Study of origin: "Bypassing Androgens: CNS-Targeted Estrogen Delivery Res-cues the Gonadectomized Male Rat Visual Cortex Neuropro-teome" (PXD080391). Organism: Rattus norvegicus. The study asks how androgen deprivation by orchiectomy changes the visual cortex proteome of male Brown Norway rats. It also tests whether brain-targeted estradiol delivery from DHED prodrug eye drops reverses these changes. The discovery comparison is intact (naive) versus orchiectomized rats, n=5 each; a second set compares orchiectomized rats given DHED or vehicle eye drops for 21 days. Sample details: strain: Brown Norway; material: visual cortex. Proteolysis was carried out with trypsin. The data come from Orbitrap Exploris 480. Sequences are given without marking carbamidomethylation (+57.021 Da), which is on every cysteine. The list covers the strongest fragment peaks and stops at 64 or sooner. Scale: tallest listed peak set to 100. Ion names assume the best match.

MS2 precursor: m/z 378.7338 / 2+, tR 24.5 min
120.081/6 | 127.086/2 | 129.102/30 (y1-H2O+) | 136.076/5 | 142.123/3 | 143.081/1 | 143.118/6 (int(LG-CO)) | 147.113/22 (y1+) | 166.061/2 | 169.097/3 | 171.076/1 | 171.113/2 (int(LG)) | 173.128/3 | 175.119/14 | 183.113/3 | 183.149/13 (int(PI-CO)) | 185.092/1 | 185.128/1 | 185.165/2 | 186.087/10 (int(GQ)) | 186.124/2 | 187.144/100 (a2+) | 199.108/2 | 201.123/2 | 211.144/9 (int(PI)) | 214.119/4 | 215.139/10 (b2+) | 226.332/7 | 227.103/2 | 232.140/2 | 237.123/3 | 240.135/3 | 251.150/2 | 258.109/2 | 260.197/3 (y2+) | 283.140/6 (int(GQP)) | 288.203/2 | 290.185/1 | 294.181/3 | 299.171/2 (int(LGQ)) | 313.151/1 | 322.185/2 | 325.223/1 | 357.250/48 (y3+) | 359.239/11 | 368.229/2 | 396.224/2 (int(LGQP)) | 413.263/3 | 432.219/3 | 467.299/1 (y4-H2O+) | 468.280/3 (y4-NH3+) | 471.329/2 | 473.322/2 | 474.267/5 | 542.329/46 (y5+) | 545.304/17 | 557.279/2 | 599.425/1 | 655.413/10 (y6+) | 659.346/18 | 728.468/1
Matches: {"TLGQPIK": "99%"}
Molecular formula: C34H61N9O10
Matched intensity: 68%
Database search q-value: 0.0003
Protein: Heat shock 70 kDa protein 4 (Hspa4, O88600)
Protein positions: 680-686
Organism: Rattus norvegicus
Order not shown by the fragments: G3-Q4